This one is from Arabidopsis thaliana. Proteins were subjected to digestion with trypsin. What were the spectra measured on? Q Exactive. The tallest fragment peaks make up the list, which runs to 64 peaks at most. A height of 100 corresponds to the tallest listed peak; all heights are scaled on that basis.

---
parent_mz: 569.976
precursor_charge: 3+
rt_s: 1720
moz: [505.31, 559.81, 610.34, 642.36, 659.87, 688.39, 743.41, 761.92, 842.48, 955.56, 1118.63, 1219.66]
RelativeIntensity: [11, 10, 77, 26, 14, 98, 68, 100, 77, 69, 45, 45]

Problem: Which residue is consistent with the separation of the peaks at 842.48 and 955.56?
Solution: Difference 113.08, in line with leucine or isoleucine (L/I) (residue mass 113.08).

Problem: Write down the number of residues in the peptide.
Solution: The peptide has 15 residues.

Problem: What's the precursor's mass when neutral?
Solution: Mass (neutral) 1706.906 Da, computed as (m/z − 1.00728) × 3.

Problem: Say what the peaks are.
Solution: y5 = 642.36, y6 +T = 743.41, y7 +V = 842.48, y8 +L = 955.56, y9 +Y = 1118.63, y9²⁺ = 559.81, y10²⁺ +T = 610.34, y11²⁺ +V = 659.87, y12²⁺ +G = 688.39, y13²⁺ +F = 761.92

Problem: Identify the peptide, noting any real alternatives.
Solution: GQFGVTYLVTHKETK, 99%

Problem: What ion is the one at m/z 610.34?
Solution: Identity of m/z 610.34: y10²⁺ - the last 10 residues (TYLVTHKETK), charge 2+.

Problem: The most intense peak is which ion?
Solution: The ion y13²⁺ accounts for m/z 761.92: the last 13 residues (FGVTYLVTHKETK), charge 2+.